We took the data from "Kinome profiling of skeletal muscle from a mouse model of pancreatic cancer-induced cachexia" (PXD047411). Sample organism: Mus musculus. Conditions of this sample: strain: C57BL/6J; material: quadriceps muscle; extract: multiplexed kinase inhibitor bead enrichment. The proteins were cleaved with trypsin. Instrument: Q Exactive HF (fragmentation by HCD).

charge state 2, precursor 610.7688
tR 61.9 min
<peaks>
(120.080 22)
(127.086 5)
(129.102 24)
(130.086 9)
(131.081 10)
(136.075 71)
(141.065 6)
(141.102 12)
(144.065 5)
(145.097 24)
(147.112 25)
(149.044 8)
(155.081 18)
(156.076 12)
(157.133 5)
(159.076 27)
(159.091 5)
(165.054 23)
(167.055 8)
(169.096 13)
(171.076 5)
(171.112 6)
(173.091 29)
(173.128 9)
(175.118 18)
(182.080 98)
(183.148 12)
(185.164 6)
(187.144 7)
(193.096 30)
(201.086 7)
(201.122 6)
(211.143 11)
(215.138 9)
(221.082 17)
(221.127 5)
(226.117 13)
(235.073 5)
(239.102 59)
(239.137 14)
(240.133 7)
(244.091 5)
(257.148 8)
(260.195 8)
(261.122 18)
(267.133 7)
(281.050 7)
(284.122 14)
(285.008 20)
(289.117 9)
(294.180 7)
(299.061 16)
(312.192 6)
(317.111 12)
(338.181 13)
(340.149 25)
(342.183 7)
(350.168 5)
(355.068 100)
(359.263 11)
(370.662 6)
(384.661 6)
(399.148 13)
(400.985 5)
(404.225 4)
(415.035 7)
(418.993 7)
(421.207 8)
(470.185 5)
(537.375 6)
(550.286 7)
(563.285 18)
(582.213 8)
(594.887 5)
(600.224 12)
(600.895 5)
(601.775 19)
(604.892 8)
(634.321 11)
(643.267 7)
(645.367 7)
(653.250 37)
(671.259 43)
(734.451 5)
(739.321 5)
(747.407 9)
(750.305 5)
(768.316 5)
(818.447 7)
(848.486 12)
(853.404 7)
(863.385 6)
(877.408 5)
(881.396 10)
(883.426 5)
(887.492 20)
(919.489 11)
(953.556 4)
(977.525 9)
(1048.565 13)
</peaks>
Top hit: APADDGGSPITGY - 0.99
PTMs: none
Calculated mass: 1219.5357 Da
Precursor mass error: -10.4 ppm
Matched intensity: 33%
Species: Mus musculus
Order not fixed by the main ion series: A1-P2, G6-S8
Peaks accounted for: 182.080 y1 +Y; 239.102 y2 +G; 340.149 y3 +T; 550.286 y5 +PI; 169.096 b2 +AP; 240.133 b3 +A; 470.185 b5 +DD; 671.259 b8 +GGS; 768.316 b9 +P; 881.396 b10 +I; 653.250 b8-H2O; 750.305 b9-H2O; 863.385 b10-H2O; 141.102 a2; 643.267 a8; 853.404 a10; 284.122 int PAD; 294.180 int PIT-H2O; 312.192 int PIT; 399.148 int PADD; 136.075 Imm-Y